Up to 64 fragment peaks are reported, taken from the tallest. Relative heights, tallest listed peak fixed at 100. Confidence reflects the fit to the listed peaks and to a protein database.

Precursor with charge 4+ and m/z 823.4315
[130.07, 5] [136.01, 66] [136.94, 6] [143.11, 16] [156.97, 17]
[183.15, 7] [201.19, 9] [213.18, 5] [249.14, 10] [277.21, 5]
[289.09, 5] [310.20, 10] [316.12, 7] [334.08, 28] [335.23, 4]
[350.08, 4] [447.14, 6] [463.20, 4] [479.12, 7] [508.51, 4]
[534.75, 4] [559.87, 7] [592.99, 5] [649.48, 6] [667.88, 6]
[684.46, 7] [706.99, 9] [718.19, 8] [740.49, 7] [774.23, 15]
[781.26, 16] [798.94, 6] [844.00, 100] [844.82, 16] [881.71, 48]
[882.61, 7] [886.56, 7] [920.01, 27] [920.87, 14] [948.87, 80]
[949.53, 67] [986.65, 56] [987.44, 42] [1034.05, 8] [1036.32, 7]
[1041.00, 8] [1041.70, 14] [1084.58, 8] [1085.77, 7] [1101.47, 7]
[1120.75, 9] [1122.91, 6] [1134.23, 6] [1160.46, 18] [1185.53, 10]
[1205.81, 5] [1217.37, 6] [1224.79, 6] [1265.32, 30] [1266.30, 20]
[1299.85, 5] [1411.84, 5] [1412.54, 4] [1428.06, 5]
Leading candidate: GLYLSDIPLHDATRDLVLLGEQFREEYK
Match probability: 90%
Could also be: none close
Modifications: none | Elemental formula: C149H232N38O46 | Calculated mass: 3289.6983 Da | Precursor mass error: -0.4 ppm | Intensity explained: 55% | Backbone bonds with an ion: 11 of 27 | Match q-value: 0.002 | Protein: Guanylate cyclase soluble subunit beta-1 (Gucy1b1, O54865) | Taxon: Mus musculus | Observed mass: 3289.697 Da
Peak assignments: y2+ +YK 310.20; y9+ 1185.53; y11+ +LL 1411.84; y17++ 1034.05; y19++ +HD 1160.46; y21++ +PL 1265.32; y21+++ 844.00; y22+++ +I 881.71; y23+++ +D 920.01; y24+++ +S 948.87; y25+++ +L 986.65; y26+++ +Y 1041.00; b3+ +GLY 334.08; b4+ +L 447.14; b6+ +SD 649.48; b11+ 1224.79; y1-NH3+ 130.07; b3-H2O+ 316.12; a2+ 143.11; immonium Y 136.01

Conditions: The sample comes from Mus musculus. Brain subcellular fractionation gave CHAPS-solubilised synaptic membranes; co-IP used anti-CTNND2 or IgG cross-linked to protein G magnetic beads; on-bead trypsin/LysC digestion; C18 StageTip desalting; LC-MS/MS on an Orbitrap Fusion. Sample conditions: strain: Swiss; material: brain synaptic membrane fraction; time: postnatal day 15. The protease used was trypsin. Acquisition details: instrument Orbitrap Fusion, fragmentation HCD. Fragment m/z values are accurate only to about 0.5.